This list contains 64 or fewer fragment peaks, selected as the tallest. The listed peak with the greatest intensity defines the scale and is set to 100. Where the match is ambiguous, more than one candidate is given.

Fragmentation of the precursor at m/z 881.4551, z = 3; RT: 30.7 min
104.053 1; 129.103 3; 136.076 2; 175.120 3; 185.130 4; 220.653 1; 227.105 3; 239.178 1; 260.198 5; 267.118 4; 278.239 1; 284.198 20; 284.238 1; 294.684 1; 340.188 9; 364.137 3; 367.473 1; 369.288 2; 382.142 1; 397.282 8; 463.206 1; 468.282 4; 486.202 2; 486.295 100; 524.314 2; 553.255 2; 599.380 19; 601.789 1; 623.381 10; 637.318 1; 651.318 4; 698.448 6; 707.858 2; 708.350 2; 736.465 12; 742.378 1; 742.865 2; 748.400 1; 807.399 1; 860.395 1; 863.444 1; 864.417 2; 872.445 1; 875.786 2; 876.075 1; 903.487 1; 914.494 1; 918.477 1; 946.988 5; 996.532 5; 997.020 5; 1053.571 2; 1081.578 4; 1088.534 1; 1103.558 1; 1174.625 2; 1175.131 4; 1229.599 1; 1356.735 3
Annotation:
y(8)+ 903.487
y(12)+ 1356.735
y(17)++ 918.477
y(18)++ +G 946.988
y(19)++ +V 996.532
y(21)++ +GI 1081.578
y(23)++ +SV 1174.625
b(3)+ +MYS 382.142
b(6)+ +VGI 651.318
b(8)+ +VG 807.399
y(1)-H2O+ 129.103
b(3)-H2O+ 364.137
b(4)-H2O+ 463.206
a(2)+ 267.118
precursor-NH3+++ 875.786
immonium M 104.053
immonium Y 136.076
y(23)++ isotope 1175.131
Peptide: MYSVGIVGTGSYAPEKVLTNADLEK (confidence 0.90)
Mods: none
Theoretical neutral mass: 2641.3309 Da
Intensity explained: 16%
Bonds covered: 8 of 24
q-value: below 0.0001
From protein: Beta-ketoacyl-[acyl-carrier-protein] synthase III (fabH, A0A8S0X6P8)
Neutral mass: 2641.343 Da
Order not fixed by the main ion series: M1-Y2, G5-I6, T9-A13, P14-V17, L18-K25

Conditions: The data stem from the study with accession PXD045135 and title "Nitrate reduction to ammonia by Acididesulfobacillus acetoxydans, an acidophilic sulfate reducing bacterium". Species sampled: Acididesulfobacillus acetoxydans. The sample: strain: DSM 29876; material: cells; medium: anoxic basal medium with glycerol and yeast extract; time: mid-exponential phase; treatment: nitrate as electron acceptor (20 mM nitrate). Protease: trypsin. MS/MS on Orbitrap Exploris 480, fragmentation by HCD.